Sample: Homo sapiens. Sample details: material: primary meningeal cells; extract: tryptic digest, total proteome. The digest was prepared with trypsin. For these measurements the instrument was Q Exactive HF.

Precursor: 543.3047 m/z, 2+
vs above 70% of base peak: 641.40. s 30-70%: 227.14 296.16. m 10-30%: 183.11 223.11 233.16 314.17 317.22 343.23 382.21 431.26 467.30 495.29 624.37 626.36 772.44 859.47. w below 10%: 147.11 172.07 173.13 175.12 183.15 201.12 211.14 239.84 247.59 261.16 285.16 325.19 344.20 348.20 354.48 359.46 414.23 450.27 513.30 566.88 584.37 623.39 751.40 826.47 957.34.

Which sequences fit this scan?
[Acetyl]-ALSMPLNGLK
Confidence: 99%

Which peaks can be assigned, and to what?
147.11	y1
172.07	NG internal
173.13	LS-CO internal
183.11	LS-H2O internal
183.15	PL-CO internal
201.12	LS internal
211.14	PL internal
227.14	b2
285.16	LNG internal
296.16	b3-H2O
314.17	b3
317.22	y3
325.19	PLN internal
382.21	PLNG internal
414.23	y4-NH3
431.26	y4
495.29	PLNGL internal
624.37	y6-NH3
641.40	y6
772.44	y7
859.47	y8

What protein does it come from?
Chloride intracellular channel protein 4 (CLIC4, Q9Y696), residues 2 to 11.

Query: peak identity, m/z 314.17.
You are looking at b3 at m/z 314.17, which corresponds to the first 3 residues (ALS), charge 1+.